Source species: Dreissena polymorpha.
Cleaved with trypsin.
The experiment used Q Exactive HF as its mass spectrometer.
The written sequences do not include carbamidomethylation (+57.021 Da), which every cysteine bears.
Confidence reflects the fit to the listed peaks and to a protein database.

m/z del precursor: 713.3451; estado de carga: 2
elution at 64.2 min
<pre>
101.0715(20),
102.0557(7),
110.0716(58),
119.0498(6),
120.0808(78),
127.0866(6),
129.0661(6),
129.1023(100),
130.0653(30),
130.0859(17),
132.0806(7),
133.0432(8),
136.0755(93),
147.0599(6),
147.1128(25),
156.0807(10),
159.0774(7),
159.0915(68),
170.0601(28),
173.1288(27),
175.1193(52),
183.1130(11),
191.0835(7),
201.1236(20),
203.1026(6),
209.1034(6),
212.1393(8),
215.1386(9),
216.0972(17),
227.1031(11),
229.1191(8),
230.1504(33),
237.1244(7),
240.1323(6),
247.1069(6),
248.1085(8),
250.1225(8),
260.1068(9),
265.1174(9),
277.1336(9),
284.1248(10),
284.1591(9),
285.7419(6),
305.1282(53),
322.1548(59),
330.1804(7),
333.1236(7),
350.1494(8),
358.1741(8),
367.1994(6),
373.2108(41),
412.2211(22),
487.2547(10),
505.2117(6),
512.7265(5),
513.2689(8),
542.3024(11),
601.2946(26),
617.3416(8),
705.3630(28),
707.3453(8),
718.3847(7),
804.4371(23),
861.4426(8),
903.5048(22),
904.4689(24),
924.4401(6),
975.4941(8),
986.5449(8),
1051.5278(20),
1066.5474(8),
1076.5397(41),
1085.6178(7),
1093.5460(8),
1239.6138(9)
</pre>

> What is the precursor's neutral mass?
The value is 1424.676 Da, the product of (m/z − 1.00728) and 2.

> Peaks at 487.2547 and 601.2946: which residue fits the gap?
Peak-to-peak difference 114.0399; matches asparagine (N), residue mass 114.0429.

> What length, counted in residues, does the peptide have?
Residue count: 11.

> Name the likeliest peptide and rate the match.
WYTNFINNPEK, high

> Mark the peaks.
imm(E) (102.0557); imm(F) (120.0808); y1-18 (129.1023); y1-17 (130.0859); imm(Y) (136.0755); y1 (147.1128); imm(W) (159.0915); a2 (322.1548); b2 (350.1494); y3 (373.2108); y4 (487.2547); y5 (601.2946); y7 (861.4426); y8 (975.4941); y9 (1076.5397); y10 (1239.6138)